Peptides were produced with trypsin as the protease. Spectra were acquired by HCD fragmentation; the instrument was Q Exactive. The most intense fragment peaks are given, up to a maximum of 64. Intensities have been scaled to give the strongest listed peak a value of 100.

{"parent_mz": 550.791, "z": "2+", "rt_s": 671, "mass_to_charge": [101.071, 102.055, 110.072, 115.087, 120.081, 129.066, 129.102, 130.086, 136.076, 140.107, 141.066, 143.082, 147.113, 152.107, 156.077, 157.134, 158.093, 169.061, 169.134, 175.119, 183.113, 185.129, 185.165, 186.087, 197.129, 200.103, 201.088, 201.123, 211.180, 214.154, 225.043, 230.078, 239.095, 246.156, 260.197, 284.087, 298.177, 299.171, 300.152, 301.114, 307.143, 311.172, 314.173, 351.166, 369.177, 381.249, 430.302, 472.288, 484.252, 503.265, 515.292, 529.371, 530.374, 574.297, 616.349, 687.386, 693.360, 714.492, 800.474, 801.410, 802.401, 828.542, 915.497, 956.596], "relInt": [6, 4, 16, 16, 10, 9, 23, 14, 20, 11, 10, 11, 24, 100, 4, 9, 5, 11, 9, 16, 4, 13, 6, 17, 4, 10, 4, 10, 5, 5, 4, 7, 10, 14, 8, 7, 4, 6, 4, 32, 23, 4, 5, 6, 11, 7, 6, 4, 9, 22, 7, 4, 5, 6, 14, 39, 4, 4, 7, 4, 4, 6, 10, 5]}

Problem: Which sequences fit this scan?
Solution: ANDIALK(cr)C(cam)K (firm, 99%)

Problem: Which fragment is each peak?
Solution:
y1+: 147.113
y2+: 307.143
y3+: 503.265
y4+: 616.349
y5+: 687.386
y6+: 800.474
y7+: 915.497
b2+: 186.087
b3+: 301.114
y1-H2O+: 129.102
y1-NH3+: 130.086
b2-NH3+: 169.061
b3-NH3+: 284.087
a2+: 158.093
int(ALK(cr)): 381.249

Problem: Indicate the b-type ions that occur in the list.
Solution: b2 and b3.

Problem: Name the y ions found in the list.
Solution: y1, y2, y3, y4, y5, y6 and y7.